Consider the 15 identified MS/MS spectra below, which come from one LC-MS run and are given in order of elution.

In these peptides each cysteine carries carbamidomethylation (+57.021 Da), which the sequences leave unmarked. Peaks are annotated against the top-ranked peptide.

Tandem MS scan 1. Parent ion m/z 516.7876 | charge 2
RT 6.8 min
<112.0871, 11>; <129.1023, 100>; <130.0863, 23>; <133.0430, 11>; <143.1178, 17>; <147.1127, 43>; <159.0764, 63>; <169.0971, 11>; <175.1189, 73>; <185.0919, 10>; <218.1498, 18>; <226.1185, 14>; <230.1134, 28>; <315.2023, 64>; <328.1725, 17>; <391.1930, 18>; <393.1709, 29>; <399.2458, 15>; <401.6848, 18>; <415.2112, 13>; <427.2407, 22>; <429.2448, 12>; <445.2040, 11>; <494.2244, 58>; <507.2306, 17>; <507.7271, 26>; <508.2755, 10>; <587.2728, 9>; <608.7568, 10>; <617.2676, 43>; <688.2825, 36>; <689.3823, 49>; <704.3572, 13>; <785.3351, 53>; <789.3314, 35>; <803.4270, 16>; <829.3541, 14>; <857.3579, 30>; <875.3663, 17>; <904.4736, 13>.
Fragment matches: 129.1023 [y(1)-H2O]; 130.0863 [y(1)-NH3]; 147.1127 [y(1)]; 218.1498 [y(2)]; 429.2448 [y(4)]; 508.2755 [p-NH3²⁺]; 704.3572 [y(7)]; 803.4270 [y(8)]; 904.4736 [y(9)]
Suggested sequence: KTVSTSPNAK
Certainty: probable
Precursor error: -0.5 ppm
Protein match: Ribosomal protein l38e (A0A0F7SLQ9)
Protein's organism: Phaffia rhodozyma

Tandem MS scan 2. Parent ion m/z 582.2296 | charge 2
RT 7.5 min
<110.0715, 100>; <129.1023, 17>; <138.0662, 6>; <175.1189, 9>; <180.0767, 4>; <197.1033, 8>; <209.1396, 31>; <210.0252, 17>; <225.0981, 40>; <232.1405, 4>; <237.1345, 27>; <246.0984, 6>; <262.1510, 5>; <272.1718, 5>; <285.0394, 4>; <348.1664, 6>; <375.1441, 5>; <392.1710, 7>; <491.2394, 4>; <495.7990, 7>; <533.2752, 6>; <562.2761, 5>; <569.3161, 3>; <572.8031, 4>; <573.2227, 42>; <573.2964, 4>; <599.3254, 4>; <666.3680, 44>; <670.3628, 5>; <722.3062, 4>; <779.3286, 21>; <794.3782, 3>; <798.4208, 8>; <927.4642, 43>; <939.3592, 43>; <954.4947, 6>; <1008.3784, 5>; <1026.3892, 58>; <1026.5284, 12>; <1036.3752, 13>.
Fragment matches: 110.0715 [imm(H)]; 175.1189 [y(1)]; 197.1033 [a(2)]; 225.0981 [b(2)]; 232.1405 [y(2)]; 375.1441 [y(3)-NH3]; 392.1710 [y(3)]; 491.2394 [y(4)]; 562.2761 [y(5)]; 573.2227 [p-H2O²⁺]; 722.3062 [y(6)]; 779.3286 [y(7)]; 939.3592 [y(8)]; 1008.3784 [y(9)-H2O]; 1026.3892 [y(9)]
Suggested sequence: HSCGCAVCGR
Certainty: secure
Precursor error: +1.4 ppm
Protein match: Stress response protein NST1 (A0A0F7STV3)
Protein's organism: Phaffia rhodozyma

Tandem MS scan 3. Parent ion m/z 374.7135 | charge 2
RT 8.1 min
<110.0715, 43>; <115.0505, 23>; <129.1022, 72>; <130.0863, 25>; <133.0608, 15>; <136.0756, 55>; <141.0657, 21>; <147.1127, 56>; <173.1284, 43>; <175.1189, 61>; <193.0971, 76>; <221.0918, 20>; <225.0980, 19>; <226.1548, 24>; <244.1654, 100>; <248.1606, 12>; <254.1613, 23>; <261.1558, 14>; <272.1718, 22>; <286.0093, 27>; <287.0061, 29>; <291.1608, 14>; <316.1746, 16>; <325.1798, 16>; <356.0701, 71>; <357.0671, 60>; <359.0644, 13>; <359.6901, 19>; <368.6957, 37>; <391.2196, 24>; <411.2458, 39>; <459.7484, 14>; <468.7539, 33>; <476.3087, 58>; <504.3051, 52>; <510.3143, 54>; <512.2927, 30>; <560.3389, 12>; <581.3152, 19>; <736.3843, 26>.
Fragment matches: 129.1022 [y(1)-H2O]; 130.0863 [y(1)-NH3]; 147.1127 [y(1)]; 248.1606 [y(2)]; 560.3389 [y(5)]
Suggested sequence: TSAQLTK
Certainty: probable
Precursor error: -0.3 ppm
Protein match: M protein repeat protein (A0A0F7SW18)
Protein's organism: Phaffia rhodozyma

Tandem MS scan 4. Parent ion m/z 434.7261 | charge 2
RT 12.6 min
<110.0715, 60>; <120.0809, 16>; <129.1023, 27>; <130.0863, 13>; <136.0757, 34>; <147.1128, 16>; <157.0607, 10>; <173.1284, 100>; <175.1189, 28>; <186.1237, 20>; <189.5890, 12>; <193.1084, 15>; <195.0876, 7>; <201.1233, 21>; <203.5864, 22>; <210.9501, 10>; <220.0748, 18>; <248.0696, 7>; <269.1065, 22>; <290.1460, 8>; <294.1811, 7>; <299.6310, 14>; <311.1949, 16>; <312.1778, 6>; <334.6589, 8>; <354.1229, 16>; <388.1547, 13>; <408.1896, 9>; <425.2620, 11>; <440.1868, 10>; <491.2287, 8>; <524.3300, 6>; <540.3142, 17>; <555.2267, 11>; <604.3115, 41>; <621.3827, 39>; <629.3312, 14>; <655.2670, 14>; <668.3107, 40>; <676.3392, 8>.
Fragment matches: 110.0715 [imm(H)]; 175.1189 [y(1)]; 220.0748 [a(2)]; 248.0696 [b(2)]; 311.1949 [y(5)²⁺]; 312.1778 [y(2)]; 425.2620 [y(3)]; 524.3300 [y(4)]; 621.3827 [y(5)]
Suggested sequence: CSPVLHR
Certainty: secure
Precursor error: -1.0 ppm
Protein match: Ribosomal protein S5 (A0A0F7SIV2)
Protein's organism: Phaffia rhodozyma

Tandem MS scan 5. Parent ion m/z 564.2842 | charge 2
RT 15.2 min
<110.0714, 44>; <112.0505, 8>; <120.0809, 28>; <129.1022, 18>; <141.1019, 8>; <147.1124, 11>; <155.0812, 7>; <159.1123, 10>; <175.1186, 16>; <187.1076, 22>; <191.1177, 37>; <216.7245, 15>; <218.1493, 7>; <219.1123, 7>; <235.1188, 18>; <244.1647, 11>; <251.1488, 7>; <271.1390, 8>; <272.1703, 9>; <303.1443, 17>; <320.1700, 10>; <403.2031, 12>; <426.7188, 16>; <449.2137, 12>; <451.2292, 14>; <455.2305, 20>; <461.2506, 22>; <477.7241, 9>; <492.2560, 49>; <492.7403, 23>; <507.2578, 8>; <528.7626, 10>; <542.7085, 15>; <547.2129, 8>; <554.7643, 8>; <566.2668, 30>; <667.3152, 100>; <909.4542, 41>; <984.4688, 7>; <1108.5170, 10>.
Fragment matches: 120.0809 [imm(F)]; 175.1186 [y(1)]; 191.1177 [a(2)]; 219.1123 [b(2)]; 403.2031 [y(3)]; 455.2305 [y(6)²⁺]; 461.2506 [b(3)]; 507.2578 [int(K(+114.04)TY)]; 528.7626 [y(7)²⁺]; 566.2668 [y(4)]; 667.3152 [y(5)]; 909.4542 [y(6)]
Suggested sequence: AFK(+114.04)TYNNR
Certainty: secure
Precursor error: +1.7 ppm
Protein match: RRM motif-containing protein (A0A0F7SUJ4)
Protein's organism: Phaffia rhodozyma

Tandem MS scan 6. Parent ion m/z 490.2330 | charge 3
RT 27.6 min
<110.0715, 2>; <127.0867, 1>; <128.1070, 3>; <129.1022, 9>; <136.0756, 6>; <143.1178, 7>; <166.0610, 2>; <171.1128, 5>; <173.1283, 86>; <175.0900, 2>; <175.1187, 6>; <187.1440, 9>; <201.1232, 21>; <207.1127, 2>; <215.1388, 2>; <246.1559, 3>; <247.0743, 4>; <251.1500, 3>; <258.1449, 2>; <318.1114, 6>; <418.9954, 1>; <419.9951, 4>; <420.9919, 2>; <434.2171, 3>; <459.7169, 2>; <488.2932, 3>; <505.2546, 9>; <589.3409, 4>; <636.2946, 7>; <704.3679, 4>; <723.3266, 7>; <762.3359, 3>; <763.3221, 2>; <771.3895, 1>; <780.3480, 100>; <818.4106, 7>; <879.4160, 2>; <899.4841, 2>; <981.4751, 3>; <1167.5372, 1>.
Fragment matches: 136.0756 [imm(Y)]; 143.1178 [a(2)]; 171.1128 [b(2)]; 175.1187 [y(1)]; 246.1559 [y(2)]; 488.2932 [y(3)]; 589.3409 [y(4)]; 704.3679 [y(5)]; 818.4106 [y(6)]; 981.4751 [y(7)]; 1167.5372 [y(9)]
Suggested sequence: VAMDAYNDTK(+114.04)AR
Certainty: probable
Precursor error: -0.3 ppm
Protein match: C-3 dehydrogenase (A0A0F7SF06)
Protein's organism: Phaffia rhodozyma

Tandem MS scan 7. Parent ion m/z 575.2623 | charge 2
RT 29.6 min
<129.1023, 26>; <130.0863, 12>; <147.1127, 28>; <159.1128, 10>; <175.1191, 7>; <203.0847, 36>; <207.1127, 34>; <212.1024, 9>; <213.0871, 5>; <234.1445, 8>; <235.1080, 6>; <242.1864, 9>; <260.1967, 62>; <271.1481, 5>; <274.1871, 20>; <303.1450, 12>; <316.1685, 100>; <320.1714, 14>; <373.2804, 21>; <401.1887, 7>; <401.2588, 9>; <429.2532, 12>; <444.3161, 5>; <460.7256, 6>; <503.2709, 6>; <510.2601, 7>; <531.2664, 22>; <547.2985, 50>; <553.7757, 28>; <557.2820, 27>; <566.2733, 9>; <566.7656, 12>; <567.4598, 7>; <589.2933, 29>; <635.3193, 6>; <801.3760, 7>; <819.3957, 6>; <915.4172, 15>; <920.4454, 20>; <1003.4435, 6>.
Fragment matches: 175.1191 [y(1)]; 207.1127 [a(2)]; 235.1080 [b(2)]; 401.1887 [y(7)²⁺]; 589.2933 [y(5)]; 801.3760 [y(7)]; 915.4172 [y(9)]
Suggested sequence: SFGGPDPETSR
Certainty: probable
Precursor error: +0.2 ppm
Protein match: Uncharacterized protein (A0A0F7SQG8)
Protein's organism: Phaffia rhodozyma

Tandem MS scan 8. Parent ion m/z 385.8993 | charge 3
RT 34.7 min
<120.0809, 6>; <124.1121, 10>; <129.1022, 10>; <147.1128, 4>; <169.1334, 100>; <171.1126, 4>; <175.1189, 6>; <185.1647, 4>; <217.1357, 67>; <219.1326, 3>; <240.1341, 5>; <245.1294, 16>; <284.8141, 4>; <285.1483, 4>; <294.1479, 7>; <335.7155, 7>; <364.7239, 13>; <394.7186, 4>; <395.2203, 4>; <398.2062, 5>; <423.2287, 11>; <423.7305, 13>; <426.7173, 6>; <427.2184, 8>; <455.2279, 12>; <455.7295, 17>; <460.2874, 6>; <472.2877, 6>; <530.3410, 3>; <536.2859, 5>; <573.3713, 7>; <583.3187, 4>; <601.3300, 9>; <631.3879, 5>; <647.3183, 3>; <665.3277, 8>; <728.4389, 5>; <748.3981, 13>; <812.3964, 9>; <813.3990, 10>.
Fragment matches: 175.1189 [y(1)]; 240.1341 [b(3)-H2O]; 364.7239 [y(5)²⁺]; 530.3410 [y(3)]; 631.3879 [y(4)]; 728.4389 [y(5)]
Suggested sequence: GSLVAPTK(+114.04)LR
Certainty: probable
Precursor error: -0.9 ppm
Protein match: Alanine--tRNA ligase (ALA1, A0A0F7SI79)
Protein's organism: Phaffia rhodozyma

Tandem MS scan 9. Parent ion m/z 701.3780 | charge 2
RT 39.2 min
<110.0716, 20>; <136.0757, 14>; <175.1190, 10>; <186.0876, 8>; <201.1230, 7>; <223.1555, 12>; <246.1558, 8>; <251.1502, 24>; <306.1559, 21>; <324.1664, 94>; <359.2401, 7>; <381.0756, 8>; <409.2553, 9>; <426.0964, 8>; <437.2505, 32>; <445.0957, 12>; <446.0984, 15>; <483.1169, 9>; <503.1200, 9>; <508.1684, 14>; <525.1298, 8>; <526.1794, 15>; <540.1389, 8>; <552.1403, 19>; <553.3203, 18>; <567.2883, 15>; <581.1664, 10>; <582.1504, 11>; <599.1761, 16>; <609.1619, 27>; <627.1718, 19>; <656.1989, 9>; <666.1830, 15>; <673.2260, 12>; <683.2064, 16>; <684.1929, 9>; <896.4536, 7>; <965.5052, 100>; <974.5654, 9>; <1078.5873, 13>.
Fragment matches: 110.0716 [imm(H)]; 201.1230 [int(IS)]; 223.1555 [int(HL-CO)]; 251.1502 [int(HL)]; 306.1559 [b(3)-H2O]; 324.1664 [b(3)]; 409.2553 [a(4)]; 437.2505 [b(4)]; 567.2883 [y(5)]; 965.5052 [y(9)]; 1078.5873 [y(10)]
Suggested sequence: SVHLPISTPEGHK
Certainty: probable
Precursor error: +0.2 ppm
Protein match: Uncharacterized protein CLU1/cluA/TIF31 involved in mitochondrial morphology/distribution, also found associated with eIF-3 (A0A0F7SHE6)
Protein's organism: Phaffia rhodozyma

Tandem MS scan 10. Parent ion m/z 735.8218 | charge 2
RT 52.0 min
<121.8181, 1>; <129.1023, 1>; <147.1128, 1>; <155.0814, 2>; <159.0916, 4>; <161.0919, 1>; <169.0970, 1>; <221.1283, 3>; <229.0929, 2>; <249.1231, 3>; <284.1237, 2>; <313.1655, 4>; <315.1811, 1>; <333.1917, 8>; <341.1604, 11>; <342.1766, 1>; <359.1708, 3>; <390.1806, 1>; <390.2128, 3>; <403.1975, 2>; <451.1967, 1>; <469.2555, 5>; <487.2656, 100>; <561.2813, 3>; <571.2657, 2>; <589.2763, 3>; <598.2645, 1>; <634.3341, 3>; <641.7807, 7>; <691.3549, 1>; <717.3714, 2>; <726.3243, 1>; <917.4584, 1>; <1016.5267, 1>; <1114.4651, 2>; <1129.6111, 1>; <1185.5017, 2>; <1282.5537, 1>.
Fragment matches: 129.1023 [y(1)-H2O]; 147.1128 [y(1)]; 161.0919 [a(2)]; 451.1967 [y(4)]; 598.2645 [y(5)]; 641.7807 [y(11)²⁺]; 726.3243 [y(6)]; 1114.4651 [y(9)]; 1185.5017 [y(10)]; 1282.5537 [y(11)]
Suggested sequence: TSPADCIQFSGCK
Certainty: probable
Precursor error: +0.8 ppm
Protein match: Peptidase c14 (A0A0F7SED0)
Protein's organism: Phaffia rhodozyma

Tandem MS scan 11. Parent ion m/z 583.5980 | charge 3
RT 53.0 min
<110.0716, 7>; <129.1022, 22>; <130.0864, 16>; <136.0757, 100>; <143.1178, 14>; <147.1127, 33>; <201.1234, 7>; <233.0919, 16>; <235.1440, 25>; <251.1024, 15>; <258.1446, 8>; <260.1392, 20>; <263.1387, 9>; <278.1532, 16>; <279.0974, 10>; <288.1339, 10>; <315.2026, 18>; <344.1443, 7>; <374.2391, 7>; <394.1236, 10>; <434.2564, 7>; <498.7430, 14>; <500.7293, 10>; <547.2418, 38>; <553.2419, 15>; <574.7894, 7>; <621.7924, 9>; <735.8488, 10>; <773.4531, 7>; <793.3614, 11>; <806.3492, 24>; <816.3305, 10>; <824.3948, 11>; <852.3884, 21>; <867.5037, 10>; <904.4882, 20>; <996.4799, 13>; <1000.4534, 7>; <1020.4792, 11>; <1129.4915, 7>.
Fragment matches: 110.0716 [imm(H)]; 129.1022 [y(1)-H2O]; 130.0864 [y(1)-NH3]; 136.0757 [imm(Y)]; 147.1127 [y(1)]; 251.1024 [a(2)]; 258.1446 [y(2)-NH3]; 279.0974 [b(2)]; 344.1443 [int(DDI)]; 374.2391 [y(3)]; 394.1236 [b(3)]; 500.7293 [y(8)²⁺]; 621.7924 [y(10)²⁺]; 735.8488 [y(12)²⁺]; 793.3614 [y(13)²⁺]; 1000.4534 [y(8)]
Suggested sequence: YDDIIEHENMDVQK
Certainty: secure
Precursor error: -0.1 ppm
Protein match: Complex III subunit 7 (A0A0F7SV59)
Protein's organism: Phaffia rhodozyma

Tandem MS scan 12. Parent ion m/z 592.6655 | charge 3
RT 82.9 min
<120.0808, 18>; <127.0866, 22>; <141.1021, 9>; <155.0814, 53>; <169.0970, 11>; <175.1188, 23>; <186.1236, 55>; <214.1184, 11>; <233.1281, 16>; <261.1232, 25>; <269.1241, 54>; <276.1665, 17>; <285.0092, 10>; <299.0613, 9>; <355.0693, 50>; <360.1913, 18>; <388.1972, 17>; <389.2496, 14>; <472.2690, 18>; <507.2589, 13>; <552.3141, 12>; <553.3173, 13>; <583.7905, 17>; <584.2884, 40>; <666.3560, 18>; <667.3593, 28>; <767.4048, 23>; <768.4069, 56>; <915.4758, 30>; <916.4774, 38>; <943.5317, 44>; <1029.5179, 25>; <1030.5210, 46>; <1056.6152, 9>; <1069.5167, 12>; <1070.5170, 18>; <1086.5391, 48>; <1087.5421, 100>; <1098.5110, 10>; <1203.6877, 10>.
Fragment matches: 120.0808 [imm(F)]; 175.1188 [y(1)]; 186.1236 [a(2)]; 214.1184 [b(2)]; 472.2690 [y(8)²⁺]; 943.5317 [y(8)]; 1056.6152 [y(9)]; 1203.6877 [y(10)]
Suggested sequence: NVPYVFLPSK(+114.04)TALGR
Certainty: probable
Precursor error: +0.9 ppm
Protein match: 13 kDa ribonucleoprotein-associated protein (A0A0F7SN99)
Protein's organism: Phaffia rhodozyma

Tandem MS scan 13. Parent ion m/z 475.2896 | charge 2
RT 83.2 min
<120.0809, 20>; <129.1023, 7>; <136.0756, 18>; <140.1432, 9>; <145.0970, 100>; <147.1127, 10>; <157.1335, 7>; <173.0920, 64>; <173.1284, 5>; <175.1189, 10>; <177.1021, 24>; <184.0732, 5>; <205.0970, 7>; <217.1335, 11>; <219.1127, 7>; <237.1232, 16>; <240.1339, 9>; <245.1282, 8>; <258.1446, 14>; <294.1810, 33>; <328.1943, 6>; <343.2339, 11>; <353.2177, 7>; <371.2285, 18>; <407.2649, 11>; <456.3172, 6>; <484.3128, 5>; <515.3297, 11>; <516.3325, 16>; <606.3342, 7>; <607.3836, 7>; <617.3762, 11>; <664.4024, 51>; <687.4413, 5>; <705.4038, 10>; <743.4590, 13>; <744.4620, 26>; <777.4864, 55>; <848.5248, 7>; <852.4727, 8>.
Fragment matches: 120.0809 [imm(F)]; 129.1023 [y(1)-H2O]; 145.0970 [a(2)]; 147.1127 [y(1)]; 173.0920 [b(2)]; 240.1339 [int(LGS-H2O)]; 258.1446 [int(LGS)]; 294.1810 [y(2)]; 371.2285 [int(LGSL)]; 407.2649 [y(3)]; 607.3836 [y(5)]; 664.4024 [y(6)]; 777.4864 [y(7)]; 848.5248 [y(8)]
Suggested sequence: TALGSLIFK
Certainty: secure
Precursor error: +0.2 ppm
Protein match: Similar to bacterial dephospho-CoA kinase (A0A0F7SXB2)
Protein's organism: Phaffia rhodozyma

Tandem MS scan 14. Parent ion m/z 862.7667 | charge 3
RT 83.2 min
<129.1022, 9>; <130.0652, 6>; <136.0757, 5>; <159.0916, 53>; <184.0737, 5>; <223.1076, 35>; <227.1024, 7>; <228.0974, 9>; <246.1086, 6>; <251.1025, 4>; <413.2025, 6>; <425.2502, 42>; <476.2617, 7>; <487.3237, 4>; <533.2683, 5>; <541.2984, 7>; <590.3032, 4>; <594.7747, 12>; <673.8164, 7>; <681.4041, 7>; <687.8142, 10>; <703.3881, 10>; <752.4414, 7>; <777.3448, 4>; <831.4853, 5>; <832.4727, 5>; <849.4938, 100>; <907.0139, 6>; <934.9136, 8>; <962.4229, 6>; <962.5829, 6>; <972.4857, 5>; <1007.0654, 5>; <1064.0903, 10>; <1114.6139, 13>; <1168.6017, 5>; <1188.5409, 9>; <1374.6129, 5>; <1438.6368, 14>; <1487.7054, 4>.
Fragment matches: 129.1022 [y(1)-H2O]; 136.0757 [imm(Y)]; 159.0916 [imm(W)]; 223.1076 [a(2)]; 227.1024 [int(PE)]; 251.1025 [b(2)]; 413.2025 [int(PESV)]; 425.2502 [y(8)²⁺]; 476.2617 [int(PAGHL)]; 487.3237 [y(4)]; 541.2984 [int(PESVK)]; 590.3032 [int(PAGHLN)]; 681.4041 [y(6)]; 752.4414 [y(7)]; 832.4727 [y(8)-NH3]; 849.4938 [y(8)]; 962.5829 [y(9)]; 1168.6017 [y(20)²⁺]; 1438.6368 [b(12)]
Suggested sequence: SYPESVKPYEEEWIPAGHLNLK
Certainty: probable
Precursor error: -0.7 ppm
Protein match: Translocon-associated complex TRAP, alpha subunit (A0A0F7SPK9)
Protein's organism: Phaffia rhodozyma

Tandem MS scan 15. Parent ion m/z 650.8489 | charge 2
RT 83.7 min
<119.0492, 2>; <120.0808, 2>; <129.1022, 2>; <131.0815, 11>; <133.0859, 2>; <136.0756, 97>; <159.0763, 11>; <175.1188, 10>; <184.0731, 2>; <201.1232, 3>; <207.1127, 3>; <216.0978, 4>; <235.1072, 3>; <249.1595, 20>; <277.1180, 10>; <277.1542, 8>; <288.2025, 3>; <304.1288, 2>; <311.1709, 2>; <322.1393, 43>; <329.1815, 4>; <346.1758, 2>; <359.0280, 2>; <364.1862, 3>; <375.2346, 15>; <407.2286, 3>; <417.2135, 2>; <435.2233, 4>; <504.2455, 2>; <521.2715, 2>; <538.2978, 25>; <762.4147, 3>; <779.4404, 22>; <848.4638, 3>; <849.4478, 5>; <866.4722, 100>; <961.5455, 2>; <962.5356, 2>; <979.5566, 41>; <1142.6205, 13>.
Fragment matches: 131.0815 [a(2)]; 136.0756 [imm(Y)]; 159.0763 [b(2)]; 175.1188 [y(1)]; 201.1232 [int(LS)]; 207.1127 [int(AY-CO)]; 216.0978 [int(SQ)]; 235.1072 [int(AY)]; 249.1595 [int(YL-CO)]; 277.1542 [int(YL)]; 288.2025 [y(2)]; 304.1288 [b(3)-H2O]; 311.1709 [int(LSQ-H2O)]; 322.1393 [b(3)]; 329.1815 [int(LSQ)]; 346.1758 [int(YLS-H2O)]; 364.1862 [int(YLS)]; 375.2346 [y(3)]; 407.2286 [a(4)]; 417.2135 [b(4)-H2O]; 435.2233 [b(4)]; 504.2455 [b(5)-H2O]; 521.2715 [y(4)-NH3]; 538.2978 [y(4)]; 762.4147 [y(6)-NH3]; 779.4404 [y(6)]; 848.4638 [y(7)-H2O]; 849.4478 [y(7)-NH3]; 866.4722 [y(7)]; 961.5455 [y(8)-H2O]; 962.5356 [y(8)-NH3]; 979.5566 [y(8)]; 1142.6205 [y(9)]
Suggested sequence: SAYLSQLYSLR
Certainty: secure
Precursor error: +0.7 ppm
Protein match: NADH:ubiquinone reductase (non-electrogenic) (A0A0F7SUR1)
Protein's organism: Phaffia rhodozyma

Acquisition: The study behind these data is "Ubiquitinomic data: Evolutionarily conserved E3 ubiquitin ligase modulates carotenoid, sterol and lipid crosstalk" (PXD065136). Biological source: Phaffia rhodozyma. The sample: strain: CBS 6938; material: cells; time: 12 h culture; extract: K-ε-GG ubiquitin remnant peptide enrichment. Digestion: trypsin. Acquired on Q Exactive HF-X with HCD.